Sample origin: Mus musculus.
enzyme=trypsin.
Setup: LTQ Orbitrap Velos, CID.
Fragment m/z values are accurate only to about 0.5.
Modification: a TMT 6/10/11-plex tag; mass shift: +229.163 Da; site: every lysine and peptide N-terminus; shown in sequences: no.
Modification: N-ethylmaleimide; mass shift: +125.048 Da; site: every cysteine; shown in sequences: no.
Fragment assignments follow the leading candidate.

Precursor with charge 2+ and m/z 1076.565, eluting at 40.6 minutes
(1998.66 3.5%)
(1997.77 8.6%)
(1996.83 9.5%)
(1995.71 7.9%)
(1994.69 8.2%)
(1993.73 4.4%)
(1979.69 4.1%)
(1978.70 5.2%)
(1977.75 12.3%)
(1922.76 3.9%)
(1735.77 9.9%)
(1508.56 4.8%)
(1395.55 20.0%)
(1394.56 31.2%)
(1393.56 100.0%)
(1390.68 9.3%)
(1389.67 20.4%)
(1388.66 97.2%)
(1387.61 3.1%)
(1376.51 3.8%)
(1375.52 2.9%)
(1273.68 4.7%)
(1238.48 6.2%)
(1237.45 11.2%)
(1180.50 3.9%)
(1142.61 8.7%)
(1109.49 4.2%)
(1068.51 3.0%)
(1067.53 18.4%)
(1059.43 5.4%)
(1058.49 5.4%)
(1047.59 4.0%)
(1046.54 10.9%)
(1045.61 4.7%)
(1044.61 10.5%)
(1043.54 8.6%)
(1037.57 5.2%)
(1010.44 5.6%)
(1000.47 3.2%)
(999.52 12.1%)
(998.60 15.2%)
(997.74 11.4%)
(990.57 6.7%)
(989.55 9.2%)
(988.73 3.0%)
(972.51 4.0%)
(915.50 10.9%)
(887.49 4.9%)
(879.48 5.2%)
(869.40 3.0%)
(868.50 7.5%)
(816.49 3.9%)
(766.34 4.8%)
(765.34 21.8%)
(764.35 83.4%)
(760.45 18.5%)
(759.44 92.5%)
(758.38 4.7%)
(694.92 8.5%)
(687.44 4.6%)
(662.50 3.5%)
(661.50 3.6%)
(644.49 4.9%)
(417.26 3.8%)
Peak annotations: 417.26 -> y3+, 644.49 -> b2+, 694.92 -> b10++, 759.44 -> b3+, 760.45 -> b3+ iso1, 764.35 -> y6+, 765.34 -> y6+ iso1, 816.49 -> b4+, 868.50 -> b13++, 879.48 -> y7+, 887.49 -> a5+, 915.50 -> b5+, 972.51 -> b6+, 989.55 -> b15++, 1010.44 -> y8+, 1043.54 -> b7+, 1067.53 -> precursor-H2O++, 1109.49 -> y9+, 1142.61 -> b8+, 1180.50 -> y10+, 1237.45 -> y11+, 1238.48 -> y11+ iso1, 1273.68 -> b9+, 1375.52 -> y13-H2O+, 1376.51 -> y13-NH3+, 1388.66 -> b10+, 1389.67 -> b10+ iso1, 1393.56 -> y13+, 1394.56 -> y13+ iso1, 1508.56 -> y14+, 1735.77 -> b13+
Candidate peptides:
1. GKDGVGAVMDSMELER (confident)
Formula: C84[13C]8H156N22[15N]2O30S2
Intensity explained: 73%
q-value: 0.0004
Taxon: Mus musculus
Precursor neutral mass: 2151.115 Da
Residues the ladder does not order: G1-K2, S11-E13, L14-E15